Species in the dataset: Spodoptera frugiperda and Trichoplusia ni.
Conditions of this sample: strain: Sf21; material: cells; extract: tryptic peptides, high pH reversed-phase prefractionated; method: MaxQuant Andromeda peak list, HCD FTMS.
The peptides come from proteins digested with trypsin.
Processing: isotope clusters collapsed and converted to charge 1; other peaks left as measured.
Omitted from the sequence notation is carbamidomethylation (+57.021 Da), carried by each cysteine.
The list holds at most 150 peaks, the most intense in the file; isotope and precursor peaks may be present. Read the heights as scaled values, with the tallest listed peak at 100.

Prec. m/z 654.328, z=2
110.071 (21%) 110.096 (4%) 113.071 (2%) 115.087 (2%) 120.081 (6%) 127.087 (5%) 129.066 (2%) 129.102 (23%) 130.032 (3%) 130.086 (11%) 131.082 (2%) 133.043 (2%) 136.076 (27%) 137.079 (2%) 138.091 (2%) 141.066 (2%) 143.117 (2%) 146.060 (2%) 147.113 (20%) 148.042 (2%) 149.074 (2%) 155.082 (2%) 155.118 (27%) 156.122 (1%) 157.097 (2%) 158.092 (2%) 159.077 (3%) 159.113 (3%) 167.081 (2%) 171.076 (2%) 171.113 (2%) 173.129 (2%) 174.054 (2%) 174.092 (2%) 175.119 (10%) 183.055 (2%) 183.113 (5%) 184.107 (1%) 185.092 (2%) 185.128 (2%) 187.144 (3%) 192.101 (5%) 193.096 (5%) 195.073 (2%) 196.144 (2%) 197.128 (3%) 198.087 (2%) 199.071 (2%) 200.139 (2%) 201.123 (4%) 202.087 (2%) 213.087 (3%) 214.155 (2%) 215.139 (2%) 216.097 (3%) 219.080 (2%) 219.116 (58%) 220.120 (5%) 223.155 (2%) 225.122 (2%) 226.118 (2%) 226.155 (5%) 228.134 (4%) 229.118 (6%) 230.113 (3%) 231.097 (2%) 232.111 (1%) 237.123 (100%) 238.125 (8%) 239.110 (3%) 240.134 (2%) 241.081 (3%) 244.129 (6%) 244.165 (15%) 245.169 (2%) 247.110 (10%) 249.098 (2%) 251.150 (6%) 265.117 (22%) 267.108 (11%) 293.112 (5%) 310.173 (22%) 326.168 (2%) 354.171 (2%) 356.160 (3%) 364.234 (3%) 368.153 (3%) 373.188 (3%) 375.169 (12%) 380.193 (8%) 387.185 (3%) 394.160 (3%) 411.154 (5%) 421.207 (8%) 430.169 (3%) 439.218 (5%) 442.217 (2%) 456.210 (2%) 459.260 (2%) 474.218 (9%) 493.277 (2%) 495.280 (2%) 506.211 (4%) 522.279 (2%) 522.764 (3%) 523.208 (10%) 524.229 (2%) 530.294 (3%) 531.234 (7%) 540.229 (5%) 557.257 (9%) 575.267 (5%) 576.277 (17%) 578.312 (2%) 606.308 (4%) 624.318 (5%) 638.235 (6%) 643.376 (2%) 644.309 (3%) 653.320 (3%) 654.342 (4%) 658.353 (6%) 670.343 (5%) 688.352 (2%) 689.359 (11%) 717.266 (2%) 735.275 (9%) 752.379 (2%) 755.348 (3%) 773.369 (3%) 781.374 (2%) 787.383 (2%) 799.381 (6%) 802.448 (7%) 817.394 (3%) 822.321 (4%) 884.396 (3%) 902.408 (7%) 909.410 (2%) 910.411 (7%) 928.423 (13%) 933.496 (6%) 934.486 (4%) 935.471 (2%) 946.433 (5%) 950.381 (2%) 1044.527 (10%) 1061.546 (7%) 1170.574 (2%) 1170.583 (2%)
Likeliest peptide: M(+15.99)VQMILHEYK [99%]
PTMs: oxidation on M1
Molecular formula: C58H94N14O16S2
Bond coverage: 8 of 9
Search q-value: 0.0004
From protein: Developmentally-regulated GTP-binding protein 2 (LOC118264348, A0A2H1VPR7)
Location: 202-211
Organism: Spodoptera frugiperda
Measured neutral mass: 1306.641 Da
Ions assigned:
- y1 +K, 147.113
- y2 +Y, 310.173
- y3 +E, 439.218
- y4 +H, 576.277
- y5 +L, 689.359
- y6 +I, 802.448
- y7 +M, 933.496
- y8 +Q, 1061.546
- b2 +M(+15.99)V, 247.110
- b3 +Q, 375.169
- b4 +M, 506.211
- y1-H2O, 129.102
- y1-NH3, 130.086
- y3-H2O, 421.207
- y8-NH3, 1044.527
- y8-H2O 2+, 522.279
- y8-NH3 2+, 522.764
- b2-CH4SO, 183.113
- b8-CH4SO, 934.486
- a2, 219.116
- internal-ILH, 364.234
- internal-QMI, 373.188
- internal-LHE, 380.193
- internal-HEY, 430.169
- internal-ILHE, 493.277
- immonium H, 110.071
- immonium Y, 136.076
- immonium Y isotope, 137.079
- a2 isotope, 220.120